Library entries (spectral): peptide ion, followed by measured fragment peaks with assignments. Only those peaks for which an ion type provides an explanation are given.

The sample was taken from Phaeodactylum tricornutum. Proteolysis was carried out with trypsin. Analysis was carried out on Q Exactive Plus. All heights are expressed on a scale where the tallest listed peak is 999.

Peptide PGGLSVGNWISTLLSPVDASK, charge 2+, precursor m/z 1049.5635
147.112	140	y1
155.081	94	b2
159.091	94	imm W
169.133	84	internal PV-CO
171.112	38	internal GL
197.128	91	internal PV
201.122	34	internal LS
212.102	444	b3
234.143	185	y2
244.128	37	internal SVG
297.191	512	a4
305.181	234	y3
312.154	187	internal PVD
315.165	40	internal GGLS
325.185	295	b4
383.192	150	internal PVDA
384.223	79	a5
394.207	146	b5-H2O
399.186	77	internal SPVD
412.218	246	b5
420.207	287	y4
470.223	143	internal PVDAS
483.290	109	a6
493.278	172	b6-H2O
511.285	101	b6
550.293	37	b7-H2O
568.304	39	b7
598.315	96	y6-H2O
616.328	999	y6
665.325	170	b8-NH3
682.344	121	b8
685.344	41	y7-H2O
703.359	724	y7
816.440	298	y8
840.435	95	a9
850.413	38	b9-H2O
851.407	111	b9-NH3
868.430	211	b9
929.531	213	y9
964.486	102	b10-NH3
981.510	114	b10
1030.578	178	y10
1041.050	75	prec-NH3++
1117.608	525	y11
1151.585	46	b12-H2O
1230.691	328	y12
1416.767	134	y13
1530.806	89	y14
1587.832	303	y15
1773.916	47	y17
1774.923	87	y17 iso1
How sure: 99%

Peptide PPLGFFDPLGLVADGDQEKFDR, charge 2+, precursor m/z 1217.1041
167.118	39	a2
175.119	287	y1
177.102	24	b2-H2O
183.149	97	internal PL-CO
195.113	61	b2
205.097	22	internal GF
211.144	81	internal PL
268.165	138	internal PLG
290.146	26	y2
308.196	140	b3
365.218	119	b4
381.250	31	internal PLGL
415.234	76	internal PLGF
437.212	42	y3
467.192	31	internal GFFD
484.294	179	a5
512.287	144	b5
562.304	35	internal PLGFF
565.309	119	y4
631.361	123	a6
659.355	133	b6
677.328	215	y5-NH3
694.352	28	y5
756.371	32	b7-H2O
774.381	999	b7
804.399	34	y6-H2O
805.386	72	y6-NH3
822.410	366	y6
830.421	37	y15++
956.523	30	a9
977.438	31	y8-NH3
984.518	34	b9
994.459	559	y8
1109.486	75	y9
1126.630	23	a11
1154.628	29	b11
1168.582	35	y21++
1180.523	140	y10
1208.605	53	prec-NH3++
1253.692	28	b12
1279.591	112	y11
1392.676	45	y12
1439.757	69	b14
1449.696	144	y13
1562.778	37	y14
1611.807	36	b16
1641.826	64	y15-H2O
1642.818	88	y15-NH3
1659.836	831	y15
1774.865	82	y16
1921.933	59	y17
2126.030	38	y19
How sure: 99%

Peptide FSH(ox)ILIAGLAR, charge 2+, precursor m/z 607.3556
86.096	999	imm L/I
110.071	121	imm H
120.080	748	imm F
143.117	88	internal GL-CO
157.132	51	internal IA-CO
158.091	47	y1-NH3
171.111	43	internal GL
175.118	240	y1
185.127	55	internal IA
199.179	39	internal IL-CO
207.111	130	a2
227.174	39	internal IL
235.106	103	b2
242.148	40	internal IAG
246.154	35	y2
388.158	119	b3
416.257	122	y4
473.247	61	a4
487.296	306	y5
501.242	108	b4
600.378	186	y6
614.327	79	b5
713.463	140	y7
962.570	118	y9-NH3
1066.636	69	y10
How sure: 90%